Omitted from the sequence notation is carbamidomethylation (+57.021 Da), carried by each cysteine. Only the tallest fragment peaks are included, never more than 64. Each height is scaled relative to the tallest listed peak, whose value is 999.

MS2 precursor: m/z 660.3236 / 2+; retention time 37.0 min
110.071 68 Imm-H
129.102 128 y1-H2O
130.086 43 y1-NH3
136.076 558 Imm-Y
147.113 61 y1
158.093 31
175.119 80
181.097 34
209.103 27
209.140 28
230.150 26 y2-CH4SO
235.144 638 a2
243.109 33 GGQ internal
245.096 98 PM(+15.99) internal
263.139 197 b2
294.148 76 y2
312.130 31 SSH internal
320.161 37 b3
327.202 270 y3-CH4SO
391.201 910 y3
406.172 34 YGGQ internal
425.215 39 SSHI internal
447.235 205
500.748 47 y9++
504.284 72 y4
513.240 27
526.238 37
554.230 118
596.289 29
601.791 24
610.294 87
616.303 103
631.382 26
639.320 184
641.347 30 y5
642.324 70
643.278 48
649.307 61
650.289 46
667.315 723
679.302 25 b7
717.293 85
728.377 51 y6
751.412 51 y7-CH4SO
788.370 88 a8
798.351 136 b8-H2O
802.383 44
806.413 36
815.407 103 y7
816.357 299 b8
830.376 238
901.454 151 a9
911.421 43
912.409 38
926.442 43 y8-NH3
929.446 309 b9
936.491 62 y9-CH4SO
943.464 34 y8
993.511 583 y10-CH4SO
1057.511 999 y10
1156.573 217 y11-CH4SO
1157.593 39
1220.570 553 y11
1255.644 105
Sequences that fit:
1. VYGGQSSHIPM(+15.99)K (0.99)
Modifications: oxidation on M11; Theoretical neutral mass: 1318.6340 Da; Error: -1.0 ppm; Share of listed intensity explained: 73%; Measured neutral mass: 1318.633 Da; Residues whose order the peaks leave open: none

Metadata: Enzyme: trypsin. Data acquired on Orbitrap Exploris 480.